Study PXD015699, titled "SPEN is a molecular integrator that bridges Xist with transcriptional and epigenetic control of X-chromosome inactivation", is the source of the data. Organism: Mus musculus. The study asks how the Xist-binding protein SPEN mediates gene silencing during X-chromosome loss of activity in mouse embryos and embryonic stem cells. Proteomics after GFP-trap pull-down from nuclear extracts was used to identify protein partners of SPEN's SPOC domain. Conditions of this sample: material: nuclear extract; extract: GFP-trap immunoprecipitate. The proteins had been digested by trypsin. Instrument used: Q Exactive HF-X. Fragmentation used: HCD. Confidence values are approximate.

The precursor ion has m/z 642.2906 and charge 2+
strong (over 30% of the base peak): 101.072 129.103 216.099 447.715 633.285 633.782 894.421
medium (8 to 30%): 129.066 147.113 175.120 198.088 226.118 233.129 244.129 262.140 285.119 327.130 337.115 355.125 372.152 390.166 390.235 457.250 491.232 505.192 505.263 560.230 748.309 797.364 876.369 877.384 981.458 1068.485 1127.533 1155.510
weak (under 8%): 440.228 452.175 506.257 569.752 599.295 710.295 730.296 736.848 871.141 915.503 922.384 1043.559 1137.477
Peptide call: QSSSPYEDKDK
Confidence: very strong
Chemical formula: C53H82N14O23
Calculated mass: 1282.5677 Da
Error: -0.8 ppm
Intensity explained: 77%
Cleavages seen: 9 of 10
Precursor neutral mass: 1282.567 Da
Explained peaks:
- 633.78: p-NH3 2+
- 633.29: p-H2O 2+
- 894.42: y7
- 129.10: y1-H2O
- 447.72: y7 2+
- 216.10: b2
- 101.07: a1
- 262.14: y2
- 390.24: y3
- 198.09: b2-H2O
- 1068.49: y9
- 147.11: y1
- 505.26: y4
- 981.46: y8
- 1155.51: y10
- 372.15: b4-H2O
- 491.23: y8 2+
- 797.36: y6
- 505.19: internal-PYED
- 877.38: y7-NH3
- 285.12: b3-H2O
- 390.17: b4
- 560.23: b10-H2O 2+
- 244.13: y2-H2O
- 569.75: y10-NH3 2+
- 1137.48: b10